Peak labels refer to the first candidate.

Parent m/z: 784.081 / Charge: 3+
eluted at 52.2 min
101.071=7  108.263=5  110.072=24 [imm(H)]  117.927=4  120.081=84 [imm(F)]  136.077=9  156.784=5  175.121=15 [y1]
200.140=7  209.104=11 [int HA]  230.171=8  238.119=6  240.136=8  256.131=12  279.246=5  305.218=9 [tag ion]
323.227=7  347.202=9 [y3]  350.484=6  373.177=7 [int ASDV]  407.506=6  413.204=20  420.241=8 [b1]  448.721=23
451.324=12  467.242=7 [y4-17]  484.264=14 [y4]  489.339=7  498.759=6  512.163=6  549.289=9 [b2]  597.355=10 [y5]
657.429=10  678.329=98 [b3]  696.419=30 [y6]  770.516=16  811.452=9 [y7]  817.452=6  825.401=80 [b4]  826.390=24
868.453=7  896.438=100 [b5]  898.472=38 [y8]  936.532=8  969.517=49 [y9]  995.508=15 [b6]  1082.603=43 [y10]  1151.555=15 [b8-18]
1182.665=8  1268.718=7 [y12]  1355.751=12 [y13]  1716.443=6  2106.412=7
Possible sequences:
1) [+304.2071]-DEEFAVSSVLASDVIHATR [firm, 99%]
Modifications: a TMTpro tag on the N-terminus | Calculated monoisotopic mass: 2349.2137 Da | Explained intensity: 73% | Measured neutral mass: 2349.221 Da

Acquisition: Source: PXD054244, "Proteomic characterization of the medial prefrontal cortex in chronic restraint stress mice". The biological source of the sample is Mus musculus. Sample details: material: medial prefrontal cortex. Proteins were digested with trypsin. Source instrument: Orbitrap Fusion Lumos.